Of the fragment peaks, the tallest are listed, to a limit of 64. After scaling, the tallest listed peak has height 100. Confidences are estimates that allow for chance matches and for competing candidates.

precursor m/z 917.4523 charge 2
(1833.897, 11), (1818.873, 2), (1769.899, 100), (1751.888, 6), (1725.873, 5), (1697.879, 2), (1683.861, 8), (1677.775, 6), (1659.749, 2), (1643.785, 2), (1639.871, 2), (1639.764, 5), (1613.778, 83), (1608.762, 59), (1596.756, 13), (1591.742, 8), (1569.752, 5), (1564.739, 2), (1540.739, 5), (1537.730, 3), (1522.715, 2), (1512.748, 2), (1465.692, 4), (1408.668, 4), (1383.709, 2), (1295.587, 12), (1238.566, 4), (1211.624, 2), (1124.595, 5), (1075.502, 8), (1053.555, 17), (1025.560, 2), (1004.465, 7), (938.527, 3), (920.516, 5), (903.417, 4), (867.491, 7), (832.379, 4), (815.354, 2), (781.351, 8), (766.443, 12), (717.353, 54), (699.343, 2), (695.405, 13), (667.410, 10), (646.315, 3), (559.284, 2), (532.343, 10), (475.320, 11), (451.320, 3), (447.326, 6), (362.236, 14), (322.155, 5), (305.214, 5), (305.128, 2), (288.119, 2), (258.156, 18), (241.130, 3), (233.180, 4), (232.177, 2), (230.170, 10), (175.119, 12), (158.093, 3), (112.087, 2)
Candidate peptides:
- [+304.2071]-GLGYATADASATEM[+15.9949]R - confident, 99%
Modified residues: a TMTpro tag on the N-terminus and oxidation on M14; Elemental formula: C70[13C]7H125N19[15N]2O28S; Calculated mass: 1832.8899 Da; Precursor mass error: +0.1 ppm; Bonds covered: 13 of 14; Stretches of unproven order: A11-T12
Marked peaks:
(1833.897, 11) parent, (1818.873, 2) unknown, (1769.899, 100) unknown, (1751.888, 6) unknown, (1725.873, 5) unknown, (1697.879, 2) unknown, (1683.861, 8) unknown, (1677.775, 6) unknown, (1659.749, 2) unknown, (1643.785, 2) unknown, (1639.871, 2) unknown, (1639.764, 5) unknown, (1613.778, 83) unknown, (1608.762, 59) unknown, (1596.756, 13) unknown, (1591.742, 8) unknown, (1569.752, 5) unknown, (1564.739, 2) unknown, (1540.739, 5) unknown, (1537.730, 3) unknown, (1522.715, 2) unknown, (1512.748, 2) b13, (1465.692, 4) unknown, (1408.668, 4) y14-CH4SO, (1383.709, 2) b12, (1295.587, 12) y13-CH4SO, (1238.566, 4) y12-CH4SO, (1211.624, 2) b10, (1124.595, 5) b9, (1075.502, 8) y11-CH4SO, (1053.555, 17) b8, (1025.560, 2) a8, (1004.465, 7) y10-CH4SO, (938.527, 3) b7, (920.516, 5) b7-H2O, (903.417, 4) y9-CH4SO, (867.491, 7) b6, (832.379, 4) y8-CH4SO, (815.354, 2) unknown, (781.351, 8) y7, (766.443, 12) b5, (717.353, 54) y7-CH4SO, (699.343, 2) unknown, (695.405, 13) b4, (667.410, 10) a4, (646.315, 3) y6-CH4SO, (559.284, 2) y5-CH4SO, (532.343, 10) b3, (475.320, 11) b2, (451.320, 3) unknown, (447.326, 6) a2, (362.236, 14) b1, (322.155, 5) y2, (305.214, 5) intact tag, (305.128, 2) y2-NH3, (288.119, 2) int TAD, (258.156, 18) y2-CH4SO, (241.130, 3) unknown, (233.180, 4) unknown, (232.177, 2) unknown, (230.170, 10) unknown, (175.119, 12) y1, (158.093, 3) y1-NH3, (112.087, 2) immonium R-NH3

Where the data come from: The specimen is from Homo sapiens. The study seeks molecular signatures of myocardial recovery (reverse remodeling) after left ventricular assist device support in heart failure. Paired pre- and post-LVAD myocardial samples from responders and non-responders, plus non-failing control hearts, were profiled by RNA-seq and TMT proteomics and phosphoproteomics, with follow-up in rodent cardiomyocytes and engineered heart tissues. The proteins had been digested by trypsin. Which instrument? Q Exactive HF-X. Note that fragments of known charge are reported as if singly charged.